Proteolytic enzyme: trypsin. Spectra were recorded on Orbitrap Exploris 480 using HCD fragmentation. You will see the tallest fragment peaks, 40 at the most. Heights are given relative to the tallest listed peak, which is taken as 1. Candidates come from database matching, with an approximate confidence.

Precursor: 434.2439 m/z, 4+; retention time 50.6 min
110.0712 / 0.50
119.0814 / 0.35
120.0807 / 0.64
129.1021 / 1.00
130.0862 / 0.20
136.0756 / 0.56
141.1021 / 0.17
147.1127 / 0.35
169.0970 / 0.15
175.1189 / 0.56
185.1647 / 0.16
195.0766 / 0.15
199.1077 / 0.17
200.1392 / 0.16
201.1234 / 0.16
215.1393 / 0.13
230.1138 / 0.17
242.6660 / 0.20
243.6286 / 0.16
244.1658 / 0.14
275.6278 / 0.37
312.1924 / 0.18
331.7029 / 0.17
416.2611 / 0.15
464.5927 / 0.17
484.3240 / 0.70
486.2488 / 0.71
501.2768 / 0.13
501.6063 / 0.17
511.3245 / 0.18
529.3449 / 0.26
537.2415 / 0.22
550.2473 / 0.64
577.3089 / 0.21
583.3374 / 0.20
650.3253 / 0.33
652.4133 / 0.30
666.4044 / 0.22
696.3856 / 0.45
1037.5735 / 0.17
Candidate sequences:
1. ITQPEKEEIHLQLR | 0.99
Calculated mass: 1732.9472 Da
Precursor error: -0.4 ppm
Matched intensity: 23%
Bond coverage: 8 of 13
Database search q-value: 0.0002
Precursor neutral mass: 1732.946 Da
Order taken from the database: I1-T2, P4-E5, E7-I9, Q12-L13
Assigned peaks:
175.1189 → y(1)
416.2611 → y(3)
529.3449 → y(4)
666.4044 → y(5)
1037.5735 → y(8)
583.3374 → y(9)(2+)
696.3856 → y(11)(2+)
464.5927 → y(11)(3+)
215.1393 → b(2)
110.0712 → imm. H